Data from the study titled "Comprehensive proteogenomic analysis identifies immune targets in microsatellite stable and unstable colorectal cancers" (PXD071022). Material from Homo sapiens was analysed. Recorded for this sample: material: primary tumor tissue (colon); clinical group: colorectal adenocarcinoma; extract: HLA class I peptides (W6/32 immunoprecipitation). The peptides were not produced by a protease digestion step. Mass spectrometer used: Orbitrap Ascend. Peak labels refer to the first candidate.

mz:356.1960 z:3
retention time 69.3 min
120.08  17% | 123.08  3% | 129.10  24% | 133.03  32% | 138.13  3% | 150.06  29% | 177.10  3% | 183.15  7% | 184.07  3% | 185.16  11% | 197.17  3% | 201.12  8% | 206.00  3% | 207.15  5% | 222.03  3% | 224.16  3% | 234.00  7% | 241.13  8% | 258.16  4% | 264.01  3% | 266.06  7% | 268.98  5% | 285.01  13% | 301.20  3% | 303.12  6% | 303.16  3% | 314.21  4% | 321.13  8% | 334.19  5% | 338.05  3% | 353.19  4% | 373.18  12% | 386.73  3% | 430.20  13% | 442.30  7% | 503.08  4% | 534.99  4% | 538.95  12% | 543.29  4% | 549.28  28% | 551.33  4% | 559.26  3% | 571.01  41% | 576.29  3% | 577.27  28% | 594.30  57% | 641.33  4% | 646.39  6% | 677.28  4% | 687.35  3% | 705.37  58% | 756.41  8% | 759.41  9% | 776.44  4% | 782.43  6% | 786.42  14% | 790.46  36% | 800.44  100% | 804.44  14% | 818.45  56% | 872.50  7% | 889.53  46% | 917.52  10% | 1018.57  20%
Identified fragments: y1 (150.06), b2 (258.16), b3 (373.18), b4 (430.20), b5 (577.27), b6 (705.37), b6 2+ (353.19), b7 (818.45), b8 (917.52), b2-NH3 (241.13), b5-H2O (559.26), b6-H2O (687.35), b7-H2O (800.44), a5 (549.28), a7 (790.46), a8 (889.53), immonium F (120.08)
Peptide: TRDGFKLVM 0.99
Molecular formula: C47H79N13O13S
Calculated mass: 1065.5641 Da
Precursor error: +1.9 ppm
Explained intensity: 52%
Backbone bonds with an ion: 7 of 8
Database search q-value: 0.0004
Precursor neutral mass: 1065.566 Da
Order not fixed by the main ion series: T1-R2